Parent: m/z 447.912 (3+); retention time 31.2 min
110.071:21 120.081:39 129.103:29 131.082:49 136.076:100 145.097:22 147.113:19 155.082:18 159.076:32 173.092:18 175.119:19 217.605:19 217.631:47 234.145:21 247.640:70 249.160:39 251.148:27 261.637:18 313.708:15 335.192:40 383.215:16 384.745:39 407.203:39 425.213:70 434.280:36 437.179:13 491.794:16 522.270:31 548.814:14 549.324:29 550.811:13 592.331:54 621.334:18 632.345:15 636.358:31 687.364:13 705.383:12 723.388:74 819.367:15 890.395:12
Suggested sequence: SASNDVAAPVVRR (0.99)
Mods: none | Formula: C55H96N20O19 | Theoretical neutral mass: 1340.7161 Da | Cleavages seen: 7 of 12 | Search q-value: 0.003 | Taxon: Mus musculus | Peptide ends: one end was not made by the enzyme
Ion assignments: [(131.082, "a2"), (159.076, "b2"), (175.119, "y1"), (313.708, "y5²⁺"), (384.745, "y7²⁺"), (434.280, "y8²⁺"), (491.794, "y9²⁺"), (548.814, "y10²⁺"), (592.331, "y11²⁺")]

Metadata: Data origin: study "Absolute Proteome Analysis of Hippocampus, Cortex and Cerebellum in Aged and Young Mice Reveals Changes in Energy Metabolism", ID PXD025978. The sample was taken from Mus musculus. Experimental condition: strain: C57BL/10J; extract: SDS lysate, MED FASP LysC and trypsin digest. The enzyme used for digestion was trypsin. The peptide ions were fragmented by HCD; the mass spectrometer was Q Exactive HF.